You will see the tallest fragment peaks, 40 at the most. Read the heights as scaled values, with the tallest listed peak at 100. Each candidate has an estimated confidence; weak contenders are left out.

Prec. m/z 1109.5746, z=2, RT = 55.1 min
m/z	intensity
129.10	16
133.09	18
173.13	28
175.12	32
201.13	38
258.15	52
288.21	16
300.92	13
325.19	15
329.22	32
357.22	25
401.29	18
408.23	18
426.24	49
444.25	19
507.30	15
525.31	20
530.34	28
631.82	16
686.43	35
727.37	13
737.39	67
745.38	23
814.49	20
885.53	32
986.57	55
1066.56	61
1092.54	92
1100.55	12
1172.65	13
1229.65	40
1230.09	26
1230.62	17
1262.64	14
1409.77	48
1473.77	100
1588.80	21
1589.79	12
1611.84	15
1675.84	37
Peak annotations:
175.12  y1 +R
288.21  y2 +I
401.29  y3 +I
530.34  y4 +E
686.43  y6 +GV
814.49  y7 +Q
885.53  y8 +A
986.57  y9 +T
1172.65  y10 +W
1473.77  y13 +PM(+15.99)G
737.39  y13 2+
1588.80  y14 +D
1675.84  y15 +S
201.13  b2 +TV
258.15  b3 +G
357.22  b4 +V
444.25  b5 +S
745.38  b8 +VSD
1409.77  y13-CH4SO
1611.84  y15-CH4SO
426.24  b5-H2O
525.31  b6-H2O
727.37  b8-H2O
173.13  a2
329.22  a4
Best hit: TVGVSVSDPM(+15.99)GWTAQGVEIIR (99%)
PTMs: oxidation on M10
Explained intensity: 69%
Cleavages seen: 16 of 20
Residues the ladder does not order: T1-V2, P9-G11, G16-V17

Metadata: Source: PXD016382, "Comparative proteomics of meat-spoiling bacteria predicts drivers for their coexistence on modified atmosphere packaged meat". Sample conditions: material: bacterial cells; medium: meat simulation medium; time: exponential growth phase. The enzyme used for digestion was trypsin. Instrument and fragmentation method: Q Exactive HF-X, HCD.